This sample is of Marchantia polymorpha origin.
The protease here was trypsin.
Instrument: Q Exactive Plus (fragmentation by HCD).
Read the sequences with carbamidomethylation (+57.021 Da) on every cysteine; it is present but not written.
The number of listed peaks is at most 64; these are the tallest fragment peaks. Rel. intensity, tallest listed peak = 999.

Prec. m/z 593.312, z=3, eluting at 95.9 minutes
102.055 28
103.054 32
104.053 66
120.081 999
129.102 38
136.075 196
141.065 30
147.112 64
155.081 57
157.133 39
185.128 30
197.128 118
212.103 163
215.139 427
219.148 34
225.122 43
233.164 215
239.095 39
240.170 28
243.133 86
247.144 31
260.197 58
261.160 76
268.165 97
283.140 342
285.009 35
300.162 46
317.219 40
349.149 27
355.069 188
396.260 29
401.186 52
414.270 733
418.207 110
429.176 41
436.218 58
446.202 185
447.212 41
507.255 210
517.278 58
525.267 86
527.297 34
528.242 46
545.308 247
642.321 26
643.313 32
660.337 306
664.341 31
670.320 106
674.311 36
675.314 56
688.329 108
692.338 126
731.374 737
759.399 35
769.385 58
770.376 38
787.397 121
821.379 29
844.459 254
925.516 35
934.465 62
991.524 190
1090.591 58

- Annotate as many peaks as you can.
  102.055 (a1+), 104.053 (immonium M), 120.081 (immonium F), 129.102 (y1-H2O+), 136.075 (immonium Y), 147.112 (y1+), 155.081 (int. PG), 157.133 (int. IA-CO), 185.128 (int. IA), 212.103 (int. PN), 215.139 (a2+), 219.148 (int. VF-CO), 225.122 (b2-H2O+), 233.164 (int. FI-CO), 243.133 (b2+), 247.144 (int. VF), 260.197 (y2+), 261.160 (int. FI), 268.165 (int. PGL), 283.140 (int. PNA), 317.219 (y3+), 349.149 (int. NAY), 396.260 (y4-H2O+), 414.270 (y4+), 436.218 (b4-H2O+), 446.202 (int. PNAY), 507.255 (b5-H2O+), 525.267 (b5+), 545.308 (y5+), 642.321 (y6-H2O+), 643.313 (y6-NH3+), 660.337 (y6+), 670.320 (b6-H2O+), 688.329 (b6+), 692.338 (int. PNAYVF), 731.374 (y7+), 759.399 (y14-H2O++), 769.385 (b7-H2O+), 770.376 (b7-NH3+), 787.397 (b7+), 844.459 (y8+), 934.465 (b8+), 991.524 (y9+), 1090.591 (y10+)

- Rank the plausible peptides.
  ELPNAYVFIADMPGLK - 99%

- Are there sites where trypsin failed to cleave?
  There are none.

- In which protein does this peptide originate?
  SHSP domain-containing protein (AXG93_1660s1430, A0A176VR50), residues 50 to 65.

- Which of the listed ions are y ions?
  y1, y2, y3, y4, y5, y6, y7, y8, y9 and y10.

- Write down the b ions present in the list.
  b2, b5, b6, b7 and b8.